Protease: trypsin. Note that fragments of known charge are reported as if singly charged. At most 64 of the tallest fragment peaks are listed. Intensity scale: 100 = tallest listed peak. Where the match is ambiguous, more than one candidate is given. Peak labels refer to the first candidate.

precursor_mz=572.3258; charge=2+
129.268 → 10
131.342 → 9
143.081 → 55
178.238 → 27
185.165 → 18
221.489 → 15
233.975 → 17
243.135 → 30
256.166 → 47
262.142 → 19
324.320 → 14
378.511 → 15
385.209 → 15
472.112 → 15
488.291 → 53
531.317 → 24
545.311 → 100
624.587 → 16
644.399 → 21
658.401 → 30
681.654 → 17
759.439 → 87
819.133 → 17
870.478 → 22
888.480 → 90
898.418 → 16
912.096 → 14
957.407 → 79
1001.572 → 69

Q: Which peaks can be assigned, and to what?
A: 488.291 y4, 545.311 y5, 658.401 y6, 759.439 y7, 888.480 y8, 1001.572 y9, 143.081 b1, 256.166 b2, 385.209 b3, 870.478 y8-H2O, 243.135 int. LE

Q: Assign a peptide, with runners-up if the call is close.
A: [Carbamyl]-VLETLGPIMK (0.85); else other (0.15)

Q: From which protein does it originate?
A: Xaa-Pro aminopeptidase ApepP isoform X1 (LOC113508972, A0A7E5X445, Trichoplusia ni), residues 654 to 663.

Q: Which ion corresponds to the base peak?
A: The ion observed at m/z 545.311 is y5. It represents the last 5 residues (GPIMK), charge 1+.

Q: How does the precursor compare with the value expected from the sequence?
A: Since the calculated m/z is 572.3257, the error works out to +0.1 ppm.